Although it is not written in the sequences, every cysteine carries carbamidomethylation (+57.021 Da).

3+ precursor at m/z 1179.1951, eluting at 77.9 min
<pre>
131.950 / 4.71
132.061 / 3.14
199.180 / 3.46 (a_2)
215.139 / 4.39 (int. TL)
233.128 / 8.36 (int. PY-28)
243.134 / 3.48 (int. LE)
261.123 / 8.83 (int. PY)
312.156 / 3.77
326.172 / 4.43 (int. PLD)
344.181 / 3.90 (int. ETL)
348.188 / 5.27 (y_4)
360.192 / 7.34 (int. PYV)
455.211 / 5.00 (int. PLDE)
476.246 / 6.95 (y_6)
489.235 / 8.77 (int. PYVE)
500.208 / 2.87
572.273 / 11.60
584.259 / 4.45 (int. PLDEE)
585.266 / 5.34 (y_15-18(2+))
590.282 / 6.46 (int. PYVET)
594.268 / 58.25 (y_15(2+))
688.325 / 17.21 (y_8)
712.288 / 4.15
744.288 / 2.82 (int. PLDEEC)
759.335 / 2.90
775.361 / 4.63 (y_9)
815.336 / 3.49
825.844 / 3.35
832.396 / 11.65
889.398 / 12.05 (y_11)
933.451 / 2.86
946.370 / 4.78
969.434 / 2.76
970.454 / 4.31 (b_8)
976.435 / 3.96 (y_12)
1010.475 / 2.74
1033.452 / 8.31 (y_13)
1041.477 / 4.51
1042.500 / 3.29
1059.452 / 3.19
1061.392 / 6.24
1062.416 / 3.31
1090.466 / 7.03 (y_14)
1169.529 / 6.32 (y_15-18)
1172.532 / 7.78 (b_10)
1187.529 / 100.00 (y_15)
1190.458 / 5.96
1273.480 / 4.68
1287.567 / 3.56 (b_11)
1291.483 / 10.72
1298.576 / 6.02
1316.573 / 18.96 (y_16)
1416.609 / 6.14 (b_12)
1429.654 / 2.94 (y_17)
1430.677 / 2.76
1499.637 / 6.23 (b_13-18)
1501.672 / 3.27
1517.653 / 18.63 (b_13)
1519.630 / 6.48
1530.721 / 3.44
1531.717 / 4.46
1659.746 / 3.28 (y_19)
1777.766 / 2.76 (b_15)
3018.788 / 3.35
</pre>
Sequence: LIPLDEECAMDETPYVETLEPGGSGGSPDGAGGSK
Estimated probability: 99%
Mods: only the fixed ones; Molecular formula: C148H231N37O59S2; Theoretical neutral mass: 3534.5654 Da; Intensity explained: 74%; From protein: Serine/threonine-protein phosphatase 1 regulatory subunit 10 (Ppp1r10, Q80W00); Protein positions: 519-553; Protein's organism: Mus musculus; Measured neutral mass: 3534.563 Da

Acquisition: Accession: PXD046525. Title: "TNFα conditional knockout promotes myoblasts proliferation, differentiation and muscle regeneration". Taxonomy: Mus musculus. Experimental condition: material: primary myoblasts; genotype: floxed control (Tnf flox); time: 2 days differentiation; extract: nuclear protein fraction. The digest was prepared with trypsin. Setup: Orbitrap Exploris 480, HCD.